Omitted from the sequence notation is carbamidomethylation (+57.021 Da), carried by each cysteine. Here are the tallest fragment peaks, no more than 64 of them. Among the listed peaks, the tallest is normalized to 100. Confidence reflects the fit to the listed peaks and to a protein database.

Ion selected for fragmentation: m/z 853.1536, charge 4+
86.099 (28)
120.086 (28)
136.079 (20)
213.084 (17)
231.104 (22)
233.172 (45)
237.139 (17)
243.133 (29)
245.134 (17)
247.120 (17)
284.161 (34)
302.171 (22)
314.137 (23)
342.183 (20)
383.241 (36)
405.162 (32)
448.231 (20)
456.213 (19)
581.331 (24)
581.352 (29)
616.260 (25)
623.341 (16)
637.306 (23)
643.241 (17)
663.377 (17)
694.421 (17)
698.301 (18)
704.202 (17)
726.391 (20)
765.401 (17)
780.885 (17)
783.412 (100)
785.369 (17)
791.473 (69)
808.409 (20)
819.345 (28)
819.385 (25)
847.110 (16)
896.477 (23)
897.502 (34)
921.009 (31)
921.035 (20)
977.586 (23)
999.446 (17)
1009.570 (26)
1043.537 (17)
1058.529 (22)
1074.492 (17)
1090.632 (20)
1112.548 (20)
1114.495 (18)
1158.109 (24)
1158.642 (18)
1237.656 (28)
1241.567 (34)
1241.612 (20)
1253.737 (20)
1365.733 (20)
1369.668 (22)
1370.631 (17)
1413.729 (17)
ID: STLVCPDCGNVSVTFDPFCYLSVPLPISHK (about even)
Observed mass: 3408.585 Da
Fragment matches: y5 581.331; y6 694.421; y7 791.473; y9 977.586; y11 1253.737; y12 1413.729; b3 302.171; b3-H2O 284.161; L/I immonium 86.099

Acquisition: The sample comes from Homo sapiens. Sample details: strain: 201B7 induced pluripotent stem cell line (passage 32); material: cell lysate tryptic digest. The digestion used trypsin. Data were collected on TripleTOF 5600.